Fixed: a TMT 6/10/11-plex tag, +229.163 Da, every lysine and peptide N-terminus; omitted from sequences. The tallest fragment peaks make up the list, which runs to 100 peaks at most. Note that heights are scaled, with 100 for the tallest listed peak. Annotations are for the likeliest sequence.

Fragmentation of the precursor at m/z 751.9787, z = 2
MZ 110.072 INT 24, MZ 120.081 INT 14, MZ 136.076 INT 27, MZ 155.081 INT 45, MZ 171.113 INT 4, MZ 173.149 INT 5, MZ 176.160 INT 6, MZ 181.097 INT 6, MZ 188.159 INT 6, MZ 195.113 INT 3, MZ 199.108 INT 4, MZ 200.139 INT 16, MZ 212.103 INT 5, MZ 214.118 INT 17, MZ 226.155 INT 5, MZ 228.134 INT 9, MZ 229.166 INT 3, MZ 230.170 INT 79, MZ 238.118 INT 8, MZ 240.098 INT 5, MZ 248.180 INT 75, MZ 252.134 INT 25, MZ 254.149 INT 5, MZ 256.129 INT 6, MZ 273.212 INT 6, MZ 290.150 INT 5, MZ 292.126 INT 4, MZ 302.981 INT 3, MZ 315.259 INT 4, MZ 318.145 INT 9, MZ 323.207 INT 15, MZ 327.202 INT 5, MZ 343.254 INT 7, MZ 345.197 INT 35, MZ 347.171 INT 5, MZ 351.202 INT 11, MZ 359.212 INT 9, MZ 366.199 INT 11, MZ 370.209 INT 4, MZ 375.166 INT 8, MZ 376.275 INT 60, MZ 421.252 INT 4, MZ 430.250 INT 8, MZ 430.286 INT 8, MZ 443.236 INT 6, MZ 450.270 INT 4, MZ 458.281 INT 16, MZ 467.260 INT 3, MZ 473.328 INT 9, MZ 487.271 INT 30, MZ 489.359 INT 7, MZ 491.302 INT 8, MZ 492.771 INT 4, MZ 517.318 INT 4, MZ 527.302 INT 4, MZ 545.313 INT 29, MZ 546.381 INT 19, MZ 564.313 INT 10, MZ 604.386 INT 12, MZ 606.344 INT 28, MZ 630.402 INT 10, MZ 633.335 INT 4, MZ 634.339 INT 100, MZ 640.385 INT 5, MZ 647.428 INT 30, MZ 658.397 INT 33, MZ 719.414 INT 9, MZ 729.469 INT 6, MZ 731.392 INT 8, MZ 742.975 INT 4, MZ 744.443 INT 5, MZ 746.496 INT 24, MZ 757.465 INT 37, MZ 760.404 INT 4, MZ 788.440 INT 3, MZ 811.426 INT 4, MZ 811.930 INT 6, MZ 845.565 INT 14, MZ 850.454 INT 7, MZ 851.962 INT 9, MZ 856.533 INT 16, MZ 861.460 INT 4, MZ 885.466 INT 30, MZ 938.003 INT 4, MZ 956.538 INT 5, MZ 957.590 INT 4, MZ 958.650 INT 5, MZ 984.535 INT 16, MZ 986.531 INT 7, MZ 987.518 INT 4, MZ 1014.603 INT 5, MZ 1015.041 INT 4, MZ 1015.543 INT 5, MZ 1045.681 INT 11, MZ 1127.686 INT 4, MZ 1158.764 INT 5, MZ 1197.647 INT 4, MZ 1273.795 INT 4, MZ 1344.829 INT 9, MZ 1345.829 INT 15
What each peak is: 376.275 = y1 +K, 489.359 = y2 +L, 546.381 = y3 +G, 647.428 = y4 +T, 746.496 = y5 +V, 845.565 = y6 +V, 958.650 = y7 +L, 1045.681 = y8 +S, 1158.764 = y9 +L, 345.197 = b1 +D, 458.281 = b2 +L, 545.313 = b3 +S, 658.397 = b4 +L, 757.465 = b5 +V, 856.533 = b6 +V, 1014.603 = b8 +TG, 1127.686 = b9 +L, 630.402 = y4-NH3, 729.469 = y5-NH3, 527.302 = b3-H2O, 640.385 = b4-H2O, 430.286 = a2, 517.318 = a3, 742.975 = p-H2O 2+, 230.170 = whole tag
ID: DLSLVVTGLK
Conf.: 99%
Modifications: only the fixed ones
Precursor mass error: -3.8 ppm
Explained intensity: 36%
Backbone bonds with an ion: 9 of 9
From protein: Titin (TTN, A0A5F5PKC5)
Residues: 19745-19754

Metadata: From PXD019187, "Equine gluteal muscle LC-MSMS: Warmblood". Sample source (organism): Equus caballus. Experimental condition: strain: Warmblood; material: gluteus medius muscle; mixed groups: myofibrillar myopathy and control horses in one TMT10 set; extract: RIPA buffer protein extract, tryptic peptides. Peptides were produced with trypsin as the protease. The instrument in this experiment was Q Exactive HF.